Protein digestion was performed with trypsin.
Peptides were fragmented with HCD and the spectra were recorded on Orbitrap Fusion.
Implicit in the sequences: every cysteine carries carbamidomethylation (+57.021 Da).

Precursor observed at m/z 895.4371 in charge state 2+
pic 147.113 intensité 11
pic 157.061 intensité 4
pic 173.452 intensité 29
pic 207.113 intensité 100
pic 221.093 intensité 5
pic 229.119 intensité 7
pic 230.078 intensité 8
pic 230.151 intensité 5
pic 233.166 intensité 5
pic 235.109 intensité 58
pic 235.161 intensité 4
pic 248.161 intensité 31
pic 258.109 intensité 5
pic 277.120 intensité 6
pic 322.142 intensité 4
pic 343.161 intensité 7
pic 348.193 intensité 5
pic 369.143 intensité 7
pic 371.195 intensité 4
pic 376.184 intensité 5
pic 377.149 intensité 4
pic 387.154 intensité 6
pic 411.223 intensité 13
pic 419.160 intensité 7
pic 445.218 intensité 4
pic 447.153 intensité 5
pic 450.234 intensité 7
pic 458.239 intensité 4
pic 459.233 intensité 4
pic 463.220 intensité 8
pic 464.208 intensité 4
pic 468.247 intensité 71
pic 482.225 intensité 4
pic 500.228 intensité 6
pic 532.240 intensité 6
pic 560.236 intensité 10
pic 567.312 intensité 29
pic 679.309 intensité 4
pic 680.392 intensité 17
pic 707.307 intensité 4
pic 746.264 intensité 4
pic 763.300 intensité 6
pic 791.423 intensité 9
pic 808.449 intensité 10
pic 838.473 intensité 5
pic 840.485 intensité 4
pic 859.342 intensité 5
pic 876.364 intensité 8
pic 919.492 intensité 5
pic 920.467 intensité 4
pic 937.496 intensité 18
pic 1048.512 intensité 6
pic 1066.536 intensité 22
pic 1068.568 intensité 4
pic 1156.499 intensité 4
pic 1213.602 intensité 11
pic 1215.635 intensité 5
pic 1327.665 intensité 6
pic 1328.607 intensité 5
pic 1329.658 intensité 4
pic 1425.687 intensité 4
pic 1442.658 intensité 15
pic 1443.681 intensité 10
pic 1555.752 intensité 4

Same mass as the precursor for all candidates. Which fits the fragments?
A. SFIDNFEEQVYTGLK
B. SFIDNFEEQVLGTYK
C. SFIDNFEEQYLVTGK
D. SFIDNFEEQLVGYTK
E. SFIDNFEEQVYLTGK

Answer: D, SFIDNFEEQLVGYTK. Matching the b and y ions to the spectrum gives 12 for A, 14 for B, 12 for C, 16 for D and 12 for E.

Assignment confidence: confident, 99%
Peaks accounted for:
147.113 → y(1)
207.113 → a(2)
221.093 → int GY
229.119 → int ID
230.078 → int DN
230.151 → y(2)-H2O
235.109 → b(2)
248.161 → y(2)
258.109 → int EQ
277.120 → int FE
343.161 → int IDN
348.193 → b(3)
376.184 → int FID
411.223 → y(3)
450.234 → y(4)-H2O
463.220 → b(4)
468.247 → y(4)
560.236 → b(5)-NH3
567.312 → y(5)
680.392 → y(6)
707.307 → b(6)-NH3
791.423 → y(7)-NH3
808.449 → y(7)
919.492 → y(8)-H2O
920.467 → y(8)-NH3
937.496 → y(8)
1048.512 → y(9)-H2O
1066.536 → y(9)
1213.602 → y(10)
1327.665 → y(11)
1442.658 → y(12)
1555.752 → y(13)